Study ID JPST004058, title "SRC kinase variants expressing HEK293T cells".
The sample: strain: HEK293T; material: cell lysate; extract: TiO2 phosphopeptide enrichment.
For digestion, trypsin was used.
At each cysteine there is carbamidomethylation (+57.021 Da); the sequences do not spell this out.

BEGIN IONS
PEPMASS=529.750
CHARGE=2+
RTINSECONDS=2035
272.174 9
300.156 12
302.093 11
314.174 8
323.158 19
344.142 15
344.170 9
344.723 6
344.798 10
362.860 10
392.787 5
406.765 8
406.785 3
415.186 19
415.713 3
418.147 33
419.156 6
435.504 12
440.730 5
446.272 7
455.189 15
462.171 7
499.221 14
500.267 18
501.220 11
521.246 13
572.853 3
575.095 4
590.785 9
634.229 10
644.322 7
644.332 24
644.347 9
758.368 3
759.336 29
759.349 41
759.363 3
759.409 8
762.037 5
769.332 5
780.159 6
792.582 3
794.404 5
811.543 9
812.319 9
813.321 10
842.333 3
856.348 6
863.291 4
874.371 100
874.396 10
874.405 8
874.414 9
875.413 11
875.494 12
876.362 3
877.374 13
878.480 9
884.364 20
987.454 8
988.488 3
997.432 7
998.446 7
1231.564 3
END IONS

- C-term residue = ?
  Arginine, i.e. R.

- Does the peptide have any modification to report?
  Yes, as follows: phosphorylation on Y7.

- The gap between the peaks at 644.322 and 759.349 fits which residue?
  Here the gap is 115.027, a match for aspartate (D) with its residue mass of 115.027.

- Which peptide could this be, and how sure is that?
  ALDDIIY(+79.97)R
Confidence: almost certain, 99%

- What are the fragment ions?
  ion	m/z
b3	300.156
b4	415.186
y2	418.147
parent-NH3++	521.246
y4	644.322
y5	759.349
y6-H2O	856.348
y6	874.371
b7	884.364
y7	987.454

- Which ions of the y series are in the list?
  y2, y4, y5, y6 and y7.

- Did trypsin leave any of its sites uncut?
  The peptide contains none.

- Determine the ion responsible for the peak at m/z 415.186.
  At m/z 415.186 the ion is b4, which denotes the first 4 residues (ALDD), charge 1+.

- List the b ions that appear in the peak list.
  b3, b4 and b7.